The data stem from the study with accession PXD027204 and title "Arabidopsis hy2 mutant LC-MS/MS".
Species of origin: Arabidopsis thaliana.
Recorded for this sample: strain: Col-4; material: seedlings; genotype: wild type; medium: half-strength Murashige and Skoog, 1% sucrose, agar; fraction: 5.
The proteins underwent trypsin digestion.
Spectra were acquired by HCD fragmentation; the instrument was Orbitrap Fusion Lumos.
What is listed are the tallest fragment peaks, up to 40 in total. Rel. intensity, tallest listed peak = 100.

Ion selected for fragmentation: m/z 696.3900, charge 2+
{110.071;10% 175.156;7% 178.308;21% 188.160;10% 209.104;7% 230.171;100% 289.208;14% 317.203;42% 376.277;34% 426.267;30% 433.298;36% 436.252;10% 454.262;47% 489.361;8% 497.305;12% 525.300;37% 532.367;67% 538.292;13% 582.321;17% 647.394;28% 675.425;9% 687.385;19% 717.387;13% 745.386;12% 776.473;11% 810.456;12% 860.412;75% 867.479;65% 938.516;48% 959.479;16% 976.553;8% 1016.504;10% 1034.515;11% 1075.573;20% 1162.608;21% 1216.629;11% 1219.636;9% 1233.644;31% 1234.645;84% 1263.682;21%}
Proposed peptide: (tmt)-SHAGYDVGK(tmt)
ID confidence: secure
Formula: C56[13C]8H100N14[15N]2O18
Monoisotopic mass: 1390.7611 Da
Mass error: +3.2 ppm
Matched intensity: 75%
Cleavages seen: 8 of 8
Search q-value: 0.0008
Observed mass: 1390.765 Da
Peptide ends: one end was not made by the enzyme
Marked peaks:
{110.071;10%(immonium H) 175.156;7%(unassigned) 178.308;21%(unassigned) 188.160;10%(unassigned) 209.104;7%(int(HA)) 230.171;100%(cleaved tag) 289.208;14%(a1) 317.203;42%(b1) 376.277;34%(y1) 426.267;30%(a2) 433.298;36%(y2) 436.252;10%(b2-H2O) 454.262;47%(b2) 489.361;8%(unassigned) 497.305;12%(a3) 525.300;37%(b3) 532.367;67%(y3) 538.292;13%(y8²⁺) 582.321;17%(b4) 647.394;28%(y4) 675.425;9%(unassigned) 687.385;19%(p-H2O²⁺) 717.387;13%(a5) 745.386;12%(b5) 776.473;11%(unassigned) 810.456;12%(y5) 860.412;75%(b6) 867.479;65%(y6) 938.516;48%(y7) 959.479;16%(b7) 976.553;8%(unassigned) 1016.504;10%(b8) 1034.515;11%(unassigned) 1075.573;20%(y8) 1162.608;21%(unassigned) 1216.629;11%(unassigned) 1219.636;9%(unassigned) 1233.644;31%(unassigned) 1234.645;84%(unassigned) 1263.682;21%(unassigned)}